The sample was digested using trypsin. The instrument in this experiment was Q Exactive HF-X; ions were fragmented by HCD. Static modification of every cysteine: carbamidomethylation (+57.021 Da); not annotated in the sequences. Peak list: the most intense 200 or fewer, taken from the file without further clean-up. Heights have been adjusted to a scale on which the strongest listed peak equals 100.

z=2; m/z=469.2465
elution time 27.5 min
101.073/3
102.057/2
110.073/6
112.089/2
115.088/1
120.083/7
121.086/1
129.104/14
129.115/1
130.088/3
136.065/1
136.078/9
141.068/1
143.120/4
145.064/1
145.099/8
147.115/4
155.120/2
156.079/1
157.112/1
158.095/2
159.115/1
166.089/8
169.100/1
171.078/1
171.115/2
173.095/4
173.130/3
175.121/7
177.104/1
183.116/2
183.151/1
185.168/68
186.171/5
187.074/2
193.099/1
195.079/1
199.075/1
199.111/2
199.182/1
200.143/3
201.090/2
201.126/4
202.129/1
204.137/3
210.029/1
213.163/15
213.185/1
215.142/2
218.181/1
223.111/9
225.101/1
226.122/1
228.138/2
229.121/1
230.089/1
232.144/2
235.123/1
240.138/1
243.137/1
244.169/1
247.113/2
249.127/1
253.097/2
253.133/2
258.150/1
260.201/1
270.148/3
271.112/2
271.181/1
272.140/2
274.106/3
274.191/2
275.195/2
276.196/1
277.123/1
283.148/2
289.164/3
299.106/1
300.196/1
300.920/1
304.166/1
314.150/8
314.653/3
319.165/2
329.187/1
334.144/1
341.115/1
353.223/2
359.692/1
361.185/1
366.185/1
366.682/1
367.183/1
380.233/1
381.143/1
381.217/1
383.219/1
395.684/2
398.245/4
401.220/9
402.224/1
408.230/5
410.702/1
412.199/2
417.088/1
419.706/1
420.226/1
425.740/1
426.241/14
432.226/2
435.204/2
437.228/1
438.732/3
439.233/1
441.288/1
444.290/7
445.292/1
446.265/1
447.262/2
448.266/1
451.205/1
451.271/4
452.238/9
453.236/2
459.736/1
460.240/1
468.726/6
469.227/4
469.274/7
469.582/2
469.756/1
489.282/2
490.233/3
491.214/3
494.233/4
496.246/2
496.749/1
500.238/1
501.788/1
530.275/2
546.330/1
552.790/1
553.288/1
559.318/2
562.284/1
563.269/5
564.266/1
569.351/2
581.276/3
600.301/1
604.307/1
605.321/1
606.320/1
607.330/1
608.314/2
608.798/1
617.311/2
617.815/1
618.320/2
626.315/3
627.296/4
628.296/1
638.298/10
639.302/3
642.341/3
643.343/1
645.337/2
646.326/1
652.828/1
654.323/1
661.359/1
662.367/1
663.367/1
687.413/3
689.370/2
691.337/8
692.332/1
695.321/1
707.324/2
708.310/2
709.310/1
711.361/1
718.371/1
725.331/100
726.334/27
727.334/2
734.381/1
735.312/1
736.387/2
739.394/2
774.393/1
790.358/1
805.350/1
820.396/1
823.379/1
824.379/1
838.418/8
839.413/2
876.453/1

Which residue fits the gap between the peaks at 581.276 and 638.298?
A residue mass of 57.021, that of glycine (G), matches the observed gap of 57.022.

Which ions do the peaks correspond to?
725.331 y7 | 185.168 a2 | 726.334 y7 isotope | 213.163 b2 | 638.298 y6 | 136.078 imm. Y | 838.418 y8 | 175.121 y1 | 563.269 y5-H2O | 186.171 a2 isotope | 201.126 internal IS | 289.164 y3 | 274.106 internal SGE | 173.130 internal IS-CO | 639.302 y6 isotope | 581.276 y5 | 158.095 y1-NH3 | 707.324 y7-H2O | 435.204 y4-NH3 | 183.116 internal IS-H2O | 187.074 internal GE | 102.057 imm. E | 708.310 y7-NH3 | 112.089 imm. R-NH3 | 727.334 y7 2nd isotope | 232.144 y2 | 272.140 y3-NH3 | 240.138 internal ISG-H2O | 145.064 internal SG | 410.702 y8-H2O++ | 300.196 b3 | 129.115 imm. R | 157.112 y1-H2O | 258.150 internal ISG | 202.129 internal IS isotope | 709.310 y7-NH3 isotope

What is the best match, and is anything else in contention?
#1 VISGEYGGR: high, 99%

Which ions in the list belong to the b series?
b2 and b3.

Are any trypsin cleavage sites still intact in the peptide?
None.